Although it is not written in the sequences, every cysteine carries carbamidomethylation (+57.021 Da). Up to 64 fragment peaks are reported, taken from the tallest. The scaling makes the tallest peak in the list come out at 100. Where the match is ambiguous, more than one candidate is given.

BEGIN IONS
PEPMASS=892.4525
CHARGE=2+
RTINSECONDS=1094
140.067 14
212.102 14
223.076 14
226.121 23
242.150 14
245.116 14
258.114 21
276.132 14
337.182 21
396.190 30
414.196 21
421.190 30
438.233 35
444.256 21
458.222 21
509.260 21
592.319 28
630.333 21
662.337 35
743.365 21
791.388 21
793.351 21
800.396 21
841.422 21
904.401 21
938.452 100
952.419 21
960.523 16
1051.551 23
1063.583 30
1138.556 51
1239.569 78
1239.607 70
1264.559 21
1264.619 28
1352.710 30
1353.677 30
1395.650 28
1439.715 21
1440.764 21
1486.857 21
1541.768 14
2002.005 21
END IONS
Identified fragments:
  226.121 b(3)-H2O
  414.196 b(5)-H2O
  662.337 y(6)
  791.388 y(7)
  938.452 y(8)
  1051.551 y(9)
  1138.556 y(10)
  1239.607 y(11)
  1352.710 y(12)
  1439.715 y(13)
Rank 1: ATATSITSIFEAMNAQK
Estimated confidence: very likely
PTMs: none
Formula: C76H126N20O27S
Calculated mass: 1782.8822 Da
Precursor mass error: +4.6 ppm
Intensity explained: 34%
Cleavages seen: 8 of 16
Measured neutral mass: 1782.890 Da
Order taken from the database: A1-T4, A12-K17

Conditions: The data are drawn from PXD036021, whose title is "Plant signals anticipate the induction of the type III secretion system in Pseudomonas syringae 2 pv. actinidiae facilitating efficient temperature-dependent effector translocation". The material is from Pseudomonas syringae. Culture supernatants concentrated (3 kDa), acetone precipitated, solubilized in urea/thiourea/CHAPS, trypsin digested; micro-LC C18, TripleTOF 5600+, DDA and DIA (SWATH) label-free. Proteins were proteolysed with trypsin. The instrument used was TripleTOF 5600.